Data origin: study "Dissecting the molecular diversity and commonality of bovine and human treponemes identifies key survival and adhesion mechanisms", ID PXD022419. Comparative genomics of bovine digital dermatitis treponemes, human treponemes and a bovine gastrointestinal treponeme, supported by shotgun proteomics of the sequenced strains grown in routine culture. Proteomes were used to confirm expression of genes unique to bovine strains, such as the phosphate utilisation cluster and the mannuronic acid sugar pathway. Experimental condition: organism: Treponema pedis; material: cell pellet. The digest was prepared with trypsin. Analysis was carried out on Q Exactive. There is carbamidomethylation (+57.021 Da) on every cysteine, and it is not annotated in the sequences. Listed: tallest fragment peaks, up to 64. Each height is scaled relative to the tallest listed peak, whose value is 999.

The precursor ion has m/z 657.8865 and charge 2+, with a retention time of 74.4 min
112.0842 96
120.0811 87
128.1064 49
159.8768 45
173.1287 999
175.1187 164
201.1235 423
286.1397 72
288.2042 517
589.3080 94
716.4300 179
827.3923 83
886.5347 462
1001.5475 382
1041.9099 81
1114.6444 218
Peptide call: SILDGLSILDIR
Est. probability: 0.99
Modified residues: none; Elemental formula: C58H103N15O19; Intensity explained: 77%; Backbone bonds with an ion: 5 of 11; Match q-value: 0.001; From protein: Trk system potassium uptake protein TrkA (trkA, S6A7X0); Residues: 163-174; Observed mass: 1313.758 Da
Peak annotations:
112.0842 96 unknown
120.0811 87 unknown
128.1064 49 unknown
159.8768 45 unknown
173.1287 999 a(2)+
175.1187 164 y(1)+
201.1235 423 b(2)+
286.1397 72 internal LDG
288.2042 517 y(2)+
589.3080 94 unknown
716.4300 179 y(6)+
827.3923 83 unknown
886.5347 462 y(8)+
1001.5475 382 unknown
1041.9099 81 unknown
1114.6444 218 y(10)+